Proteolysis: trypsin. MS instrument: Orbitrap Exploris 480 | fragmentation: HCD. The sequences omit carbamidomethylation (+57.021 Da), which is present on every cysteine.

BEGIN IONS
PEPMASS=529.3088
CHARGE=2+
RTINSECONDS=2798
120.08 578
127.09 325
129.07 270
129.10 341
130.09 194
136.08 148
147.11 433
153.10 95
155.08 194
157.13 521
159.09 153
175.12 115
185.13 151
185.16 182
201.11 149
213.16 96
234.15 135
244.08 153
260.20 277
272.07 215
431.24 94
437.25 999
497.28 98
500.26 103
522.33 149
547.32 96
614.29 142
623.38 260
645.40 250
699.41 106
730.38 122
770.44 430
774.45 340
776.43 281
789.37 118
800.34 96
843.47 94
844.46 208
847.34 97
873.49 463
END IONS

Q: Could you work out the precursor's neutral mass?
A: Computed: 1056.603 Da. Method: (m/z − 1.00728) × 2.

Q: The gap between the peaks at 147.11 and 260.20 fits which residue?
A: The gap comes to 113.09. The residue that fits is leucine or isoleucine (L/I), residue mass 113.08.

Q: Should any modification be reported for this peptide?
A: No modification to report.

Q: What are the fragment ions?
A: 147.11 -> y1 +K, 260.20 -> y2 +I, 645.40 -> y6, 776.43 -> y7 +M, 873.49 -> y8 +P, 437.25 -> y8²⁺, 185.13 -> b2 +AI, 129.10 -> y1-H2O, 130.09 -> y1-NH3, 157.13 -> a2

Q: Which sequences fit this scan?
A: AIPMNSALIK (very high, 99%)

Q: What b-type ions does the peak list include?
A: b2.

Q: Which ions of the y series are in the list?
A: y1, y2, y6, y7 and y8.